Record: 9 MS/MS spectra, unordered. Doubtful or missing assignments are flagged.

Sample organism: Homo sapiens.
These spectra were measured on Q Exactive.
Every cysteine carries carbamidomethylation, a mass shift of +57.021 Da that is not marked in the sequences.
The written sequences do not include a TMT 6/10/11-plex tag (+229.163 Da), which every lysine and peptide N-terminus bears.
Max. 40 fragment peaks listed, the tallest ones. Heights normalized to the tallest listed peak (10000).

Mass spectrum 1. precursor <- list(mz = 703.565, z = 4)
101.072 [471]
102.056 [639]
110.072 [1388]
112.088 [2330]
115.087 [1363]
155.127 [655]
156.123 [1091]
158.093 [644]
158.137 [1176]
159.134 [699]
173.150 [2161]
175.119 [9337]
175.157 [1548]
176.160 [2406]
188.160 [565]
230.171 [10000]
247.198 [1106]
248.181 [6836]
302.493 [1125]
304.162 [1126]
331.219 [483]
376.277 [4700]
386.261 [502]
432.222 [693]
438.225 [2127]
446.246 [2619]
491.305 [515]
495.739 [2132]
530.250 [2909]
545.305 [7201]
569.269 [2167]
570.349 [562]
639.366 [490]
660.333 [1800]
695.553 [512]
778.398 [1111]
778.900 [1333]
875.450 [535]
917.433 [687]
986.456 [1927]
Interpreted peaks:
175.119  y1
304.162  y2
432.222  y3
545.305  y4
660.333  y5
917.433  y7
331.219  b1
446.246  b2
875.450  b6
438.225  b6^2+
495.739  b7^2+
158.093  y1-NH3
986.456  y8-H3PO4
778.398  y11-H3PO4^2+
530.250  b8-H3PO4^2+
570.349  PKD internal
101.072  immonium Q
102.056  immonium E
112.088  immonium R-NH3
230.171  cleaved tag
778.900  y11-H3PO4^2+ M+1
Candidate: TDRGTDDS(+79.97)PKDS(+79.97)QEDLQER as its M+1 isotope (99%)
Formula: C101[13C]8H180N30[15N]2O50P2
Theoretical neutral mass: 2809.2210 Da
Stretches of unproven order: R3-D6, S8-S12, Q13-E14

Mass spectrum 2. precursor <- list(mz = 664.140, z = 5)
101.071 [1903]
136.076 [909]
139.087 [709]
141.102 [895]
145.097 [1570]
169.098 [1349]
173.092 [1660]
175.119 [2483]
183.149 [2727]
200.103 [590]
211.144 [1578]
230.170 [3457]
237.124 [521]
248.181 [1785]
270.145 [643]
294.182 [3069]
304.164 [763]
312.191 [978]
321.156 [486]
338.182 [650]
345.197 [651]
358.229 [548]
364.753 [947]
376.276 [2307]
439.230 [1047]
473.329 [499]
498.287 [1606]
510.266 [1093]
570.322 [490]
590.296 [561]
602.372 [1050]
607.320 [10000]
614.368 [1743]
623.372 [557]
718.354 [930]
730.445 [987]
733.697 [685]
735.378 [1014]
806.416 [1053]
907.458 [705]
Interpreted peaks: no assignments
Candidate: no confident match

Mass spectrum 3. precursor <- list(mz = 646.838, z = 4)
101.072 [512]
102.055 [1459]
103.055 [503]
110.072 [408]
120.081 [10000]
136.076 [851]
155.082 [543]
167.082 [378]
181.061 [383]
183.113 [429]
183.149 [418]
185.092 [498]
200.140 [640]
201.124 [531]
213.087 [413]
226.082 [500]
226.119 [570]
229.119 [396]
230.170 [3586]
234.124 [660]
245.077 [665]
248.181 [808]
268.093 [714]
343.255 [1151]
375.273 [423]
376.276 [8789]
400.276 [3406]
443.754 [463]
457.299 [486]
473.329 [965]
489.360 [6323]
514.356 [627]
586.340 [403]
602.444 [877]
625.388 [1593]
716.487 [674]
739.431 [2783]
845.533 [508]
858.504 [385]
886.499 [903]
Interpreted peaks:
376.276  y1
489.360  y2
602.444  y3
716.487  y4
845.533  y5
343.255  b1
400.276  b2
625.388  b4
739.431  b5
886.499  b6
858.504  a6
155.082  GP internal
201.124  ID-CO internal
226.119  PQ internal
229.119  ID internal
245.077  DE internal
101.072  immonium Q
102.055  immonium E
120.081  immonium F
230.170  cleaved tag
Candidate: LGPQNFIDETS(+79.97)DIENLLK (60%); LGPQNFIDET(+79.97)SDIENLLK (35%)
Same sequence; the site is what is uncertain.

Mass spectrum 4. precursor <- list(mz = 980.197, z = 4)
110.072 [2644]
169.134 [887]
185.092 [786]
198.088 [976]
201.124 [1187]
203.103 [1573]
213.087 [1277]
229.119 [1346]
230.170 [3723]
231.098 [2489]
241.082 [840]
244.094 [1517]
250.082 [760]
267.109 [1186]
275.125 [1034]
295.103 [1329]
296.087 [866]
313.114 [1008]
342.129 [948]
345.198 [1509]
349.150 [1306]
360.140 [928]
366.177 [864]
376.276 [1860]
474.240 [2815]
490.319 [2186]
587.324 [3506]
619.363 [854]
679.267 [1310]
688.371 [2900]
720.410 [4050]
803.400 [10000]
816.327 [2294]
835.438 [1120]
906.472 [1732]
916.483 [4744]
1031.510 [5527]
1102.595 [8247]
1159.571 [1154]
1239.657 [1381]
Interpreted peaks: no assignments
Candidate: no confident match

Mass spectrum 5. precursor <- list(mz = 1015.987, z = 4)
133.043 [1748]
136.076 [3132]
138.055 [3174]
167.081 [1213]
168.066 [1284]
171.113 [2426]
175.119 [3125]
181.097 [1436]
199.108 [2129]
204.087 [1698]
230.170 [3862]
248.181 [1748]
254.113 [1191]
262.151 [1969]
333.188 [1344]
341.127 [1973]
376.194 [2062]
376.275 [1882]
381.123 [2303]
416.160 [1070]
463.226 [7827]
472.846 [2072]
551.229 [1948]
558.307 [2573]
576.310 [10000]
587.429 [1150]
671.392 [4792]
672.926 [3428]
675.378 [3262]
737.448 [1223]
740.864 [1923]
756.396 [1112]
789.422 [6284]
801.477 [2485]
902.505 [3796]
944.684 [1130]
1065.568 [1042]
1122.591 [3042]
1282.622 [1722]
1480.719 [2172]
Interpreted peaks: no assignments
Candidate: no reliable match

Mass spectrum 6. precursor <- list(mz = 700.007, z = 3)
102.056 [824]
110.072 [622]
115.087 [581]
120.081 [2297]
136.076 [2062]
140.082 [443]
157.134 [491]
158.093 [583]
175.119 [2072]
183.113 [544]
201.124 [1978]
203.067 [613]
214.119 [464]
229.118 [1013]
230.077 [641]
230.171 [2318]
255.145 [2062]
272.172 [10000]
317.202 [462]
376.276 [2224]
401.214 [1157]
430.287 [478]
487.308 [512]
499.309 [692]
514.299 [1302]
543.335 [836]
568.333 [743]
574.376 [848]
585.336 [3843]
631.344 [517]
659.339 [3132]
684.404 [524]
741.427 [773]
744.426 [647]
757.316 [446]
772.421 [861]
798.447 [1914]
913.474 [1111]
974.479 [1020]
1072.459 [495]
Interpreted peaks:
175.119  y1
272.172  y2
401.214  y3
514.299  y4
585.336  y5
684.404  y6
741.427  y7
798.447  y8
913.474  y9
317.202  b1
430.287  b2
757.316  b4
1072.459  b7
158.093  y1-NH3
255.145  y2-NH3
499.309  b3-H3PO4
659.339  b4-H3PO4
772.421  b5-H3PO4
974.479  b7-H3PO4
183.113  LS-H2O internal
201.124  LS internal
203.067  SD internal
214.119  GGV internal
229.118  DL internal
230.077  DGG internal
102.056  immonium E
230.171  cleaved tag
Candidate: SLS(+79.97)CLSDLDGGVALEPR (98%)
Formula: C82[13C]4H146N22[15N]O33PS
Theoretical neutral mass: 2097.0016 Da
Stretches of unproven order: S3-C4, L5-D7

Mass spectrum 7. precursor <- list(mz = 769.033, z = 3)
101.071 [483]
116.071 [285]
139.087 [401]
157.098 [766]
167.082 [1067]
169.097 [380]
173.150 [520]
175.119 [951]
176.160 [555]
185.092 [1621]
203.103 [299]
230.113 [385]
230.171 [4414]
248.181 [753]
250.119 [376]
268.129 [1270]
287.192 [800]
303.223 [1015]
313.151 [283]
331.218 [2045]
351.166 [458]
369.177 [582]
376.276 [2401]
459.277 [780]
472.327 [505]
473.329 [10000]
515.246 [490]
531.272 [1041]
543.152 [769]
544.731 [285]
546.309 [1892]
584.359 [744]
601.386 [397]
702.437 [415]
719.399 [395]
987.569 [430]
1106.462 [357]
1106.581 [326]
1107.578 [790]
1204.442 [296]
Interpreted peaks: no assignments
Candidate: no reliable match

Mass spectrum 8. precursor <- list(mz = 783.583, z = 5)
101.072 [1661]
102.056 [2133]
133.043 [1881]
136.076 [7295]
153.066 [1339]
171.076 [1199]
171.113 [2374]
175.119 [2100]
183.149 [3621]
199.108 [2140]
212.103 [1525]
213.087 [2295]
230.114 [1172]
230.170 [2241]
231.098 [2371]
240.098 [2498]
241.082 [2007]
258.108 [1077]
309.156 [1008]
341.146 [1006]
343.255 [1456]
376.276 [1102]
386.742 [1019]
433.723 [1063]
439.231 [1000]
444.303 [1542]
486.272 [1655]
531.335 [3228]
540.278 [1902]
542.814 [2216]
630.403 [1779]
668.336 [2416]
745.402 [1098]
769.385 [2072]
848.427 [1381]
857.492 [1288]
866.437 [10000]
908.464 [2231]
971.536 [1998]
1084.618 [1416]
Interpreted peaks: no assignments
Candidate: no confident match

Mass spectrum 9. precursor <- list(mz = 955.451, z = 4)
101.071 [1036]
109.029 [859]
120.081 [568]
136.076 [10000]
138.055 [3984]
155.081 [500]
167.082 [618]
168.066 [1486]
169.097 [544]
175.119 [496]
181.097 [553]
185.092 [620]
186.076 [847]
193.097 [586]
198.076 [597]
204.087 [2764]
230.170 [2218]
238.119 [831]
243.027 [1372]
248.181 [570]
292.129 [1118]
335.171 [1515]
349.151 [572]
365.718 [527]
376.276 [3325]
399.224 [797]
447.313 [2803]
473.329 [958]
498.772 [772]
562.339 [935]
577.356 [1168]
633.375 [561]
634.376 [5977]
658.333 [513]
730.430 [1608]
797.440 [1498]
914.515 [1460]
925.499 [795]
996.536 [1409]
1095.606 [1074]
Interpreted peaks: no assignments
Candidate: unidentified